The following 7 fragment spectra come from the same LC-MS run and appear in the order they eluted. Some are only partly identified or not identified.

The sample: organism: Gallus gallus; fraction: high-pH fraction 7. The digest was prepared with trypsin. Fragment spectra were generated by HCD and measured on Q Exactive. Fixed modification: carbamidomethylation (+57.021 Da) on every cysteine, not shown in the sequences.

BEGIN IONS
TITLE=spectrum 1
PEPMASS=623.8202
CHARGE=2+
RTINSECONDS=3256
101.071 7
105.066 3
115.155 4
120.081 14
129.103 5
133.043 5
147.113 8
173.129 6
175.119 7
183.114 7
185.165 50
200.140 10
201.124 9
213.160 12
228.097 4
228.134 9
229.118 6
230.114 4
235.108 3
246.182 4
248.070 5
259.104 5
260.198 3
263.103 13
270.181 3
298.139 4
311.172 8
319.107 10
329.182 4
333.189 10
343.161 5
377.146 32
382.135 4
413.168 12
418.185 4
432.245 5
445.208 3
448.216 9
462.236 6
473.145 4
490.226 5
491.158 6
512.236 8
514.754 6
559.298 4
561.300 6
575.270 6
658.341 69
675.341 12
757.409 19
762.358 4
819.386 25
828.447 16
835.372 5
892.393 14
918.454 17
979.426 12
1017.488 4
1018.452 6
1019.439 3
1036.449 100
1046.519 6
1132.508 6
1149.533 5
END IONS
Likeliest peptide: VTQVGSEEELR, 0.90
PTMs: none | From protein: Nuclear envelope integral membrane protein 1 (NEMP1, A0A8V1A9X4) | Residues: 78-88 | Protein's organism: Gallus gallus | Precursor neutral mass: 1245.626 Da | Stretches of unproven order: V1-T2, S6-L10
Marked peaks: 175.119 y1, 762.358 y6, 819.386 y7, 918.454 y8, 1046.519 y9, 201.124 b2, 329.182 b3, 514.754 y9-H2O 2+, 183.114 b2-H2O, 311.172 b3-H2O, 173.129 a2, 101.071 Q immonium
Probable second peptide in the scan: VIGSGCNLDSAR [z=2] - 213.160 b2, 270.181 b3, 333.189 y3, 448.216 y4, 561.300 y5, 675.341 y6, 835.372 y7, 892.393 y8, 979.426 y9, 1036.449 y10, 1149.533 y11

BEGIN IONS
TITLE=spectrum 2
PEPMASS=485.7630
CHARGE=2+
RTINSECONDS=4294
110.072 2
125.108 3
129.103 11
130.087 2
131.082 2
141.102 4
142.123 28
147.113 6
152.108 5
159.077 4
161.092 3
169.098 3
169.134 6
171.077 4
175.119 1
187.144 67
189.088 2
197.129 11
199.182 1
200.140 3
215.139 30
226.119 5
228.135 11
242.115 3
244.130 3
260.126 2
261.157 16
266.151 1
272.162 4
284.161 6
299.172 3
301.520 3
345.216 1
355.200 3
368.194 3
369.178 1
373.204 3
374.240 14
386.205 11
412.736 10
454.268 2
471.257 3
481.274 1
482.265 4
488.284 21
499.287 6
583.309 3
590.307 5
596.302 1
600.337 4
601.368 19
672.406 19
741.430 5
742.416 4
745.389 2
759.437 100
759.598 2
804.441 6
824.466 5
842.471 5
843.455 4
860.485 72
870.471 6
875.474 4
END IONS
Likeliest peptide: no confident match
Precursor neutral mass: 969.511 Da

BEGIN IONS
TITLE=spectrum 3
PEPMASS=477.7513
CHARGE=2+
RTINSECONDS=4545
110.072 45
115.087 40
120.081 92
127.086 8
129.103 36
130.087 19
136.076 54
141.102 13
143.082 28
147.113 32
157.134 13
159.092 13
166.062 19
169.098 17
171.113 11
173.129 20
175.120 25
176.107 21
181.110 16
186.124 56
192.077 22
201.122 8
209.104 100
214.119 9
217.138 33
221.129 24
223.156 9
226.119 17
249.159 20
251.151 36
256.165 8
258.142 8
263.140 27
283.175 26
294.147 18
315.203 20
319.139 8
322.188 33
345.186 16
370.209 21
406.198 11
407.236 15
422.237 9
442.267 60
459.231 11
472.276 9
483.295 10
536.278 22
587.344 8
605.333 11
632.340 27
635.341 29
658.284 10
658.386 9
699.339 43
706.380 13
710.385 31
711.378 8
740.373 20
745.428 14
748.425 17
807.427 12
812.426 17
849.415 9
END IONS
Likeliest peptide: AALYELM(ox)K, 0.95
PTMs: oxidation on M7 | From protein: Cytoplasmic linker associated protein 2 (CLASP2, A0A8V0Z5A1) | Residues: 1334-1341 | Protein's organism: Gallus gallus | Precursor neutral mass: 953.488 Da | Stretches of unproven order: none
Marked peaks: 147.113 y1, 294.147 y2, 407.236 y3, 536.278 y4, 699.339 y5, 812.426 y6, 143.082 b2, 256.165 b3, 129.103 y1-H2O, 130.087 y1-NH3, 472.276 y4-CH4SO, 635.341 y5-CH4SO, 748.425 y6-CH4SO, 115.087 a2, 406.198 int. LYE, 136.076 Y immonium

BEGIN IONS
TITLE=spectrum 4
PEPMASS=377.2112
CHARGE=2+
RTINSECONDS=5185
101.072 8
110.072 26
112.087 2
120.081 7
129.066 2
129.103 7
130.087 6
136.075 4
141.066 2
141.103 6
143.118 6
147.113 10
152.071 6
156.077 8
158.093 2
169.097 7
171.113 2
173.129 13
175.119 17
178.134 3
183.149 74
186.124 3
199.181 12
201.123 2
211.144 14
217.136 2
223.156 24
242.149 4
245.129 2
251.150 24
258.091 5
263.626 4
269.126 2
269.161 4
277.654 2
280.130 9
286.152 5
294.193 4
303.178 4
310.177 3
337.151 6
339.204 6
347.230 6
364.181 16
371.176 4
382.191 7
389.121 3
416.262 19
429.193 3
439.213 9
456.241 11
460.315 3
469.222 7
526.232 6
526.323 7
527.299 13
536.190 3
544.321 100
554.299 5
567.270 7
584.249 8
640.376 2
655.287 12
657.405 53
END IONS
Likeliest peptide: unknown
Precursor neutral mass: 752.408 Da

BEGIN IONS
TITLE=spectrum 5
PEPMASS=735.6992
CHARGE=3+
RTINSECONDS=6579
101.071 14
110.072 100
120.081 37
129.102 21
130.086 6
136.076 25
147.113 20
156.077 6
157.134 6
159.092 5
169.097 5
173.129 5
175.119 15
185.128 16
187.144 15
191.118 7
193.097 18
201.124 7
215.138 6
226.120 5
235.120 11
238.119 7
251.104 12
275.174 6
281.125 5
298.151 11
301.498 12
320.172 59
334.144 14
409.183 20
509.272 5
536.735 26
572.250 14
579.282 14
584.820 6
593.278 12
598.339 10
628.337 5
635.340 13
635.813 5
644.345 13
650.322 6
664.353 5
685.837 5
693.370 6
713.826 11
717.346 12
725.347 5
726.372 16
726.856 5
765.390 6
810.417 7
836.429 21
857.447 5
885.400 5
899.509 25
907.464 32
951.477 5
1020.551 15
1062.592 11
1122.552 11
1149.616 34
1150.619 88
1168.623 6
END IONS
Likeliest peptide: FATEHPHHDLLAAENFSLR, 0.90
PTMs: none | From protein: SH2B adapter protein 3 (SH2B3, A0A8V1A6H5) | Residues: 72-90 | Protein's organism: Gallus gallus | Precursor neutral mass: 2204.076 Da | Stretches of unproven order: F1-H5, P6-H7, H8-D9, E14-L18
Marked peaks: 175.119 y1, 765.390 y6, 836.429 y7, 907.464 y8, 1020.551 y9, 693.370 y12 2+, 810.417 y14 2+, 536.735 b9 2+, 593.278 b10 2+, 191.118 a2, 110.072 H immonium, 120.081 F immonium

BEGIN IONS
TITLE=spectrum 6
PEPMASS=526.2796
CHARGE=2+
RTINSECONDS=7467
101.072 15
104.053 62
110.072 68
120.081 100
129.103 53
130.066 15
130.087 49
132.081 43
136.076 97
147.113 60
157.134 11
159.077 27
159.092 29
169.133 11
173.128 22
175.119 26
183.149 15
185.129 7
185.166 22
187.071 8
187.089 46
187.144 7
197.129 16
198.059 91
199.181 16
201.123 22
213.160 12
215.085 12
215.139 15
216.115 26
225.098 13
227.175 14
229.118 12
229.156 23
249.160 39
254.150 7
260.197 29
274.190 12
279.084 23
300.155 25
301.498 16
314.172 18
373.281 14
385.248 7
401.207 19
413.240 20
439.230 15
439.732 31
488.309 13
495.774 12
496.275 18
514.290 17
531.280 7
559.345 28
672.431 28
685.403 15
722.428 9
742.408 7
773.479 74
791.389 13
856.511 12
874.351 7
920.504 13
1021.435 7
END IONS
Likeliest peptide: none found
Precursor neutral mass: 1050.545 Da

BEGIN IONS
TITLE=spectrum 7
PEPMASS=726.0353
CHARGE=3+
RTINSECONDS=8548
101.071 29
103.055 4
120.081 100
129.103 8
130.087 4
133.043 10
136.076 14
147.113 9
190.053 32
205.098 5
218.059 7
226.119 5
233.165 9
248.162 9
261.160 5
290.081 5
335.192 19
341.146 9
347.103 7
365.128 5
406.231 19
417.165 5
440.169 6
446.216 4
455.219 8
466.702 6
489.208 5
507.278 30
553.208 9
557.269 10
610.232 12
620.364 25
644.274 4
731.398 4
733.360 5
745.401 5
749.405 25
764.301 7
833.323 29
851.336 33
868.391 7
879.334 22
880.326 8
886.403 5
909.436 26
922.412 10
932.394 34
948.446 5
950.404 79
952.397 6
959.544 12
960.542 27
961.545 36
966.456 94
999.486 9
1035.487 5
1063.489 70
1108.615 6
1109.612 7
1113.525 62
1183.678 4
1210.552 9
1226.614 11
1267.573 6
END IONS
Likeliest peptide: no confident match
Precursor neutral mass: 2175.084 Da